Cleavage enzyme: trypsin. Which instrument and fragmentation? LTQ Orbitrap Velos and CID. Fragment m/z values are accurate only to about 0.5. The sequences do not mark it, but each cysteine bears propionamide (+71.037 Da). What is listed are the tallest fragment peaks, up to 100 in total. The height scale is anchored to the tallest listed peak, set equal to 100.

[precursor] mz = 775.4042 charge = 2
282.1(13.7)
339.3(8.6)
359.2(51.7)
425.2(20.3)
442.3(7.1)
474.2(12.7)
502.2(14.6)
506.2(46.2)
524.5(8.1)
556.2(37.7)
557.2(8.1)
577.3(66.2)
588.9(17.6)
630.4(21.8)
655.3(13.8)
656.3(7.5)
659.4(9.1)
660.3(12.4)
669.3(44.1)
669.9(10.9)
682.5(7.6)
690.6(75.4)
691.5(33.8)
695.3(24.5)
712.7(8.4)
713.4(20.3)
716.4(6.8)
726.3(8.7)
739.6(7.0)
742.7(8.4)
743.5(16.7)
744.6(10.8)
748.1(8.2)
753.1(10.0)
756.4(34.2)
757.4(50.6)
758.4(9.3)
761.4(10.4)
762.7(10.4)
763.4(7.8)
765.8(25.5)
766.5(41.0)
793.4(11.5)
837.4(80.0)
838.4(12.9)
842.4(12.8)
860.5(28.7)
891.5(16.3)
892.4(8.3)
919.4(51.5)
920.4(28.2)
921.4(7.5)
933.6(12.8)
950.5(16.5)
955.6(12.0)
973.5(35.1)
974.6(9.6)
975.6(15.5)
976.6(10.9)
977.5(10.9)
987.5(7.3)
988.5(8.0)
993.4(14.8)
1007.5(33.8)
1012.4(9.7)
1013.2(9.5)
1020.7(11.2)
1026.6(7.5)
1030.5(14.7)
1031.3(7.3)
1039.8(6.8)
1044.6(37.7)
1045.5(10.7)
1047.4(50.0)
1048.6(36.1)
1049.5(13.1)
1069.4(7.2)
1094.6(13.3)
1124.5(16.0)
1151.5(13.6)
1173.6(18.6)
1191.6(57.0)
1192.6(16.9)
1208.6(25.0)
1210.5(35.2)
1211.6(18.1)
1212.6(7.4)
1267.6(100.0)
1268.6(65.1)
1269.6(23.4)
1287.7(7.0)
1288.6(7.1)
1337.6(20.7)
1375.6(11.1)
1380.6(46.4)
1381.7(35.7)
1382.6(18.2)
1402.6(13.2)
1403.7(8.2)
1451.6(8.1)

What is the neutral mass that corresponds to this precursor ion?
Neutral mass: 1548.794 Da; formula: (m/z − 1.00728) × 2.

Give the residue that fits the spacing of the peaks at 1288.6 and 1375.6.
A gap of 87.0 fits serine (S), residue mass 87.0.

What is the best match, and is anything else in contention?
VIEGGSGLFIAM(+15.99)PSR
P(correct): 99%

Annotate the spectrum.
359.2: y3+
506.2: y4+
577.3: y5+
669.3: y13++
695.3: b8-H2O+
713.4: b8+
766.5: parent-H2O++
837.4: y7+
838.4: y7+ M+1
842.4: b9-H2O+
860.5: b9+
950.5: y8+
955.6: b10-H2O+
973.5: b10+
974.6: b10+ M+1
1007.5: y9+
1026.6: b11-H2O+
1044.6: b11+
1045.5: b11+ M+1
1094.6: y10+
1151.5: y11+
1173.6: b12-H2O+
1191.6: b12+
1192.6: b12+ M+1
1208.6: y12+
1288.6: b13+
1337.6: y13+
1375.6: b14+

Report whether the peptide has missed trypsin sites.
Zero.

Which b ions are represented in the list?
b8, b9, b10, b11, b12, b13 and b14.

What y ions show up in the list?
y3, y4, y5, y7, y8, y9, y10, y11, y12 and y13.

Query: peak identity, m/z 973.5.
The ion b10+ accounts for m/z 973.5: the first 10 residues (VIEGGSGLFI), charge 1+.